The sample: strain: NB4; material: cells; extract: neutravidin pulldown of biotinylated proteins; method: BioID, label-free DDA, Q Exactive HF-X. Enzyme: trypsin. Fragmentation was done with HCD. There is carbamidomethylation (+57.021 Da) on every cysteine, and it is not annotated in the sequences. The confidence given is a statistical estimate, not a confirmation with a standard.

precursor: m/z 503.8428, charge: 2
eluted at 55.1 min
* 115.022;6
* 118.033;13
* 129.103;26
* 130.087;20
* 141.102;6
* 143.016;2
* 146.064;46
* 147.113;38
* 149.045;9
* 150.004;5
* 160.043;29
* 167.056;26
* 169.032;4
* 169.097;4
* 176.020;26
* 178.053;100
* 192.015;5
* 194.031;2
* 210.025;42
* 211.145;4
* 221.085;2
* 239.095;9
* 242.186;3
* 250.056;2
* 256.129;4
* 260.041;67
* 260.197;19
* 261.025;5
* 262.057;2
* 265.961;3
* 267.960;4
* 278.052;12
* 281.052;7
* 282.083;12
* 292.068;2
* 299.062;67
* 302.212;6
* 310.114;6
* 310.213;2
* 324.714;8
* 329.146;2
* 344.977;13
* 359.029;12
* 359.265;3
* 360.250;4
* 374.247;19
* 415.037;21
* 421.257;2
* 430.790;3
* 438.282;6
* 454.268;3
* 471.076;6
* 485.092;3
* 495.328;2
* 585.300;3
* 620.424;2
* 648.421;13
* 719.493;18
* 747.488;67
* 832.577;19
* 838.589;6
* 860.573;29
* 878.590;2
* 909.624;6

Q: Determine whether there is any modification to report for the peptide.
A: Modifications to report: none.

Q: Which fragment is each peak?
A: y1 147.113 | y2 260.197 | y3 359.265 | y7 838.589 | y8 909.624 | b2 169.097 | b4 438.282 | b6 648.421 | b6++ 324.714 | b7 747.488 | b7++ 374.247 | b8 860.573 | b8++ 430.790 | y1-H2O 129.103 | y1-NH3 130.087 | y2-H2O 242.186 | b4-NH3 421.257 | a2 141.102 | a6 620.424 | a7 719.493 | a8 832.577 | precursor-NH3++ 495.328 | int PLV 310.213

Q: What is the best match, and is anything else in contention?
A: PALRPLVIK
Chance of being right: 99%